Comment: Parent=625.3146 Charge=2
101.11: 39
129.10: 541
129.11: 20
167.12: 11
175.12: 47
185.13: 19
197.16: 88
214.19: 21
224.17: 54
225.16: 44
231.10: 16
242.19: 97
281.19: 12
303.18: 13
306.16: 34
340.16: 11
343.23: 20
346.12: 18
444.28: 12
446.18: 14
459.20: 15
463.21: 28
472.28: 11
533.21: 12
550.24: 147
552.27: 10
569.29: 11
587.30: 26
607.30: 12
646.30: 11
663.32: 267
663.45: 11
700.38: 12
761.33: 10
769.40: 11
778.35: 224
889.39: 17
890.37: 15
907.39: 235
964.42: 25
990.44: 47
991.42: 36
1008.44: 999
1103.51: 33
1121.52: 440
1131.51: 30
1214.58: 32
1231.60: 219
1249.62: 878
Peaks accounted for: 175.12 [y_1 +R] | 303.18 [y_2 +Q] | 463.21 [y_3 +C[Carbamidomethyl]] | 550.24 [y_4 +S] | 663.32 [y_5 +L] | 778.35 [y_6 +D] | 907.39 [y_7 +E] | 1008.44 [y_8 +T] | 1121.52 [y_9 +L] | 242.19 [b_2 +KL] | 343.23 [b_3 +T] | 472.28 [b_4 +E] | 587.30 [b_5 +D] | 700.38 [b_6 +L] | 446.18 [y_3-NH3] | 533.21 [y_4-NH3] | 646.30 [y_5-NH3] | 889.39 [y_7-H2O] | 990.44 [y_8-H2O] | 1103.51 [y_9-H2O] | 224.17 [b_2-H2O] | 225.16 [b_2-NH3] | 569.29 [b_5-H2O] | 769.40 [b_7-H2O] | 101.11 [a_1] | 214.19 [a_2] | 444.28 [a_4] | 1249.62 [precursor] | 231.10 [internal TE] | 346.12 [internal TED] | 459.20 [internal LTED] | 129.11 [imm. R]
Candidate peptides: {"KLTEDLSC[Carbamidomethyl]QR": "99%"}
Modified residues: carbamidomethylation on C8
Calculated mass: 1248.6132 Da
Explained intensity: 77%
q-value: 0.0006
Measured neutral mass: 1248.615 Da
Stretches of unproven order: none

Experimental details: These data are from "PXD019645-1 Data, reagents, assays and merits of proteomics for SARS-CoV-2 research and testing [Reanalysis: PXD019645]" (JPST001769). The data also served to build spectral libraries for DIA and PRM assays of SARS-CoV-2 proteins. Proteolysis: trypsin. Data were collected on Orbitrap Fusion Lumos.